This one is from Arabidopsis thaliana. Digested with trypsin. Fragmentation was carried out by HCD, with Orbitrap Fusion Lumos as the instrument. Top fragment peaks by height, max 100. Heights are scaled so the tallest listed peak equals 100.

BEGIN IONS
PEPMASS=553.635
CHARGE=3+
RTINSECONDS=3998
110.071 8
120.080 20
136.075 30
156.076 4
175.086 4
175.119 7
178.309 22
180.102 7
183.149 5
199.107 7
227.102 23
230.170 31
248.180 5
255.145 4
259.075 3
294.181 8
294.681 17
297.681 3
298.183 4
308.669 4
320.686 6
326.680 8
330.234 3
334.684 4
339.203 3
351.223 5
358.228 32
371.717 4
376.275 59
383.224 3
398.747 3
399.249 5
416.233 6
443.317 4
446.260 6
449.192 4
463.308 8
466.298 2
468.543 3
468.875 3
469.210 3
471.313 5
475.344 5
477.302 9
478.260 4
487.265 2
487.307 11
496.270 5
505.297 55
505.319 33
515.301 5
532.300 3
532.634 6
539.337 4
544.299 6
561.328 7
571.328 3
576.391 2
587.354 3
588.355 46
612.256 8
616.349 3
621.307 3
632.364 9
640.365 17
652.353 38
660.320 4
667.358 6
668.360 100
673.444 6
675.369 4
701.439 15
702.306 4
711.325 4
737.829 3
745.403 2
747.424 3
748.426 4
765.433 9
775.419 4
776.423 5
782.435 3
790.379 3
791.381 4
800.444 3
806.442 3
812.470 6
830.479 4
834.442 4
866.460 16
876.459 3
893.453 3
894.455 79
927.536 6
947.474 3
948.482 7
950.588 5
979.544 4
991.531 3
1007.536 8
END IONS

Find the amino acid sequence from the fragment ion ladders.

Neutral mass 1657.883 Da (precursor m/z 553.635, 3+).

Starting from water plus a proton (19.018), the y series reads from the C-terminus:
y1 376.275: +357.257 = K(+229.16)
y2 505.319: +129.044 = E
y3 652.353: +147.034 = M(+15.99)
y4 765.433: +113.080 = L/I
y6 991.531: +226.098 = a gap (could be E + P, in either order)
Gap from the last y ion to MH+: 667.36 = a gap of unknown composition

The b series goes from the N-terminus, and its starting value is a proton (1.007):
b1 358.228: +357.221 = Q with the terminal +229.16
b2 505.297: +147.069 = F
b3 668.360: +163.063 = Y
b5 894.455: +226.095 = a gap (could be E + P, in either order)
b6 1007.536: +113.081 = L/I
Last b ion to whole peptide (MH+, less water): 633.34 = a gap of unknown composition

Sequence with mass gaps: [TMT6plex]-QFY(226.095 Da)LM[Oxidation]EK[TMT6plex]. Leu and Ile weigh the same, so both are written L.

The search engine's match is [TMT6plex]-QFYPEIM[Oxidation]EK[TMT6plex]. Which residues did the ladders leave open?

226.095 Da is PE, whose residues add up to 226.095.
Calculated mass 1657.879 Da; observed 1657.883 Da.

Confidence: 0.99
Peak annotations:
  120.080 imm(F)
  136.075 imm(Y)
  199.107 int. PE-CO
  227.102 int. PE
  230.170 whole tag
  294.681 y3-CH4SO^2
  326.680 y3^2
  330.234 a1
  351.223 y4-CH4SO^2
  358.228 b1
  376.275 y1
  383.224 y4^2
  477.302 a2
  487.265 y6-H2O^2
  487.307 y2-H2O
  496.270 y6^2
  505.297 b2
  505.319 y2
  532.300 precursor-CH4SO^3
  588.355 y3-CH4SO
  640.365 a3
  652.353 y3
  668.360 b3
  701.439 y4-CH4SO
  747.424 y4-H2O
  765.433 y4
  830.479 y5-CH4SO
  866.460 a5
  894.455 b5
  927.536 y6-CH4SO
  979.544 a6
  991.531 y6
  1007.536 b6